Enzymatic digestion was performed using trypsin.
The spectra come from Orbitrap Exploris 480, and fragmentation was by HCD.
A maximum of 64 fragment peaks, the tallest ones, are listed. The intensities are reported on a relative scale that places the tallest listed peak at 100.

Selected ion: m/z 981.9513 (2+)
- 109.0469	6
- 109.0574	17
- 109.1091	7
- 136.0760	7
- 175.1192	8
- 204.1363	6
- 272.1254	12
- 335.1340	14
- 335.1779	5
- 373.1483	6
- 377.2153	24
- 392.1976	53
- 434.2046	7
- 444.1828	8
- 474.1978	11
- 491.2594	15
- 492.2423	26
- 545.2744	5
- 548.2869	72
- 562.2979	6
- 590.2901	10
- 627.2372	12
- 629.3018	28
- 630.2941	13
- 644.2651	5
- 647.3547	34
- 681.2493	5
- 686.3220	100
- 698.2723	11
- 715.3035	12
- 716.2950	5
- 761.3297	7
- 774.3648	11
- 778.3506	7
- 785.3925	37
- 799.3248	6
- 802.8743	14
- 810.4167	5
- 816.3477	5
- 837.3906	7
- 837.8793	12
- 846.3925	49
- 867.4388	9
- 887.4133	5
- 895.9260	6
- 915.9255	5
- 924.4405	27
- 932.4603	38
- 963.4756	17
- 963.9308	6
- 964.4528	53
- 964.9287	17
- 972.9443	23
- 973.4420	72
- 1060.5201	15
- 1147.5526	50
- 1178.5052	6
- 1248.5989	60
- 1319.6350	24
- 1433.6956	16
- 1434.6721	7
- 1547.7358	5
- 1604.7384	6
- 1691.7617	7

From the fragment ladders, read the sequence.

The uncharged mass of the precursor at m/z 981.9513 (2+) is 1961.888 Da.

y series (read from the C-terminus; start 19.018, water plus a proton):
y1 175.1192: +156.1014 = R
y3 377.2153: +202.0961 = tentatively A + M, or C + V, or T + T, order unknown
y4 492.2423: +115.0270 = D
y5 629.3018: +137.0595 = H
y6 686.3220: +57.0202 = G
y7 785.3925: +99.0705 = V
y8 932.4603: +147.0678 = F
y9 1060.5201: +128.0598 = Q
y10 1147.5526: +87.0325 = S
y11 1248.5989: +101.0463 = T
y12 1319.6350: +71.0361 = A
y14 1547.7358: +228.1008 = tentatively D + L/I, or E + V, or M + P, or N + N, order unknown
y15 1604.7384: +57.0026 = G
From the last y ion up to MH+: 358.16 = a gap of unknown composition

b fragments, read from the N-terminus, starting with one proton (1.007):
b? 272.1254: +271.1181 = tentatively D + R, order unknown
b? 644.2651: +372.1397 = maybe W + W
b? 715.3035: +71.0384 = A
b? 816.3477: +101.0442 = T
b? 1178.5052: +362.1575 = a gap of unknown composition

Given the precursor mass, the b ion at 272.1254 and the y ion at 1604.7384 break bonds that are 87.04 apart: S

That gives <gap 271.1181>SG<gap 228.1008>ATSQFVGHD<gap 202.0961>R; these steps do not settle the rest.

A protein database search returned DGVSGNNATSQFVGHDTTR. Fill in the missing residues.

271.1181: DGV, 271.117 by calculation
228.1008: NN, 228.086 by calculation
202.0961: TT, 202.095 by calculation
The whole peptide comes to 1961.883 Da, against 1961.888 measured.

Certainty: confident
Annotation:
175.1192	y1
272.1254	b3
373.1483	SGNN internal
377.2153	y3
492.2423	y4
627.2372	b7-NH3
629.3018	y5
644.2651	b7
686.3220	y6
698.2723	b8-NH3
715.3035	b8
774.3648	y14^2
785.3925	y7
799.3248	b9-NH3
802.8743	y15^2
816.3477	b9
837.3906	y16-H2O^2
837.8793	y16-NH3^2
846.3925	y16^2
887.4133	y17-NH3^2
895.9260	y17^2
915.9255	y18-NH3^2
924.4405	y18^2
932.4603	y8
972.9443	precursor-H2O^2
973.4420	precursor-NH3^2
1060.5201	y9
1147.5526	y10
1178.5052	b12
1248.5989	y11
1319.6350	y12
1547.7358	y14
1604.7384	y15